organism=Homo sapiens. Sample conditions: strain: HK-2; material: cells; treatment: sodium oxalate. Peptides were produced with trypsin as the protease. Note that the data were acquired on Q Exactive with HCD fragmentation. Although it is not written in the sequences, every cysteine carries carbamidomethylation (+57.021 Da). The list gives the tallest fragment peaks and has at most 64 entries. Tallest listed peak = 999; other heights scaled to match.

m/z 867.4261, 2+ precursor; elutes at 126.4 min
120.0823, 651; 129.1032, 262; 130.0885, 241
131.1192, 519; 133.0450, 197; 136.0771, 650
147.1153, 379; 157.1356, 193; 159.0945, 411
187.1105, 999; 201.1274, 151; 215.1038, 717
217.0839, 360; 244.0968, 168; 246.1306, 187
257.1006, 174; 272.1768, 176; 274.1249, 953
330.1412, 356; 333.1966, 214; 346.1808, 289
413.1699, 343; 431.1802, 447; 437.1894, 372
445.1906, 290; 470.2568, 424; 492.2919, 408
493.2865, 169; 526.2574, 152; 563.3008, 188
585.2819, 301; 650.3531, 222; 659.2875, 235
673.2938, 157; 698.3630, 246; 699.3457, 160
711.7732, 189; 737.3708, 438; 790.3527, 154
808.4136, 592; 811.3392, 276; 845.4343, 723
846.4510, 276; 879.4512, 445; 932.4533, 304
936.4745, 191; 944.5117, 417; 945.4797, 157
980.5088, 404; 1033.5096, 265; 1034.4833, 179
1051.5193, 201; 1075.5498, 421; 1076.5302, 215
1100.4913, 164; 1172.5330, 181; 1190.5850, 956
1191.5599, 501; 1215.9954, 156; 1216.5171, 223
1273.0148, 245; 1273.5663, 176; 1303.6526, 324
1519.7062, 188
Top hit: DVDTLDMVFLDHWK, probability 0.99
Modified residues: none
Monoisotopic mass: 1732.8131 Da
Precursor error: +14.2 ppm
Share of listed intensity explained: 45%
Bond coverage: 11 of 13
Species: Homo sapiens
Peptide ends: one end was not made by the enzyme
Order not fixed by the main ion series: D1-V2, D3-T4
Peak labels:
* 120.0823 = imm F
* 129.1032 = y1-H2O
* 130.0885 = y1-NH3
* 147.1153 = y1
* 159.0945 = imm W
* 187.1105 = a2
* 215.1038 = b2
* 217.0839 = internal-DT
* 333.1966 = y2
* 413.1699 = b4-H2O
* 431.1802 = b4
* 470.2568 = y3
* 526.2574 = b5-H2O
* 585.2819 = y4
* 659.2875 = b6
* 698.3630 = y5
* 845.4343 = y6
* 944.5117 = y7
* 1075.5498 = y8
* 1172.5330 = y9-H2O
* 1190.5850 = y9
* 1303.6526 = y10
* 1519.7062 = y12